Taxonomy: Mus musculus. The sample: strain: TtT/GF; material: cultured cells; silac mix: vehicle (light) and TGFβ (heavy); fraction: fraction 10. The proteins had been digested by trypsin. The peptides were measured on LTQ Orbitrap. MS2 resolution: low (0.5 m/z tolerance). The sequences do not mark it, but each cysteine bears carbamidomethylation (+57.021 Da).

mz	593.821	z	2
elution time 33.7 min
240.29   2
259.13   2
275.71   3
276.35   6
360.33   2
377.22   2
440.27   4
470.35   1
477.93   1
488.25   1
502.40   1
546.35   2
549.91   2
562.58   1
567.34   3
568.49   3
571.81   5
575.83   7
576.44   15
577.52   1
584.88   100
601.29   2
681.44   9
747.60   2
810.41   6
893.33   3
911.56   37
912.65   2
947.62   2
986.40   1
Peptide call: FQTEIQTVSK[+6.0201] (prob. 99%)
Monoisotopic mass: 1185.6337 Da | Matched intensity: 73% | Bonds covered: 5 of 9 | From protein: Aspartate--tRNA ligase, cytoplasmic (Dars1, Q922B2) | Species: Mus musculus | Measured neutral mass: 1185.627 Da | Order not fixed by the main ion series: F1-Q2, I5-Q6, T7-V8, S9-K10
Labelled peaks:
440.27,y4
681.44,y6
810.41,y7
911.56,y8
377.22,b3
947.62,b8
275.71,y5-18^2
259.13,b2-17
584.88,precursor-18^2
912.65,y8 iso1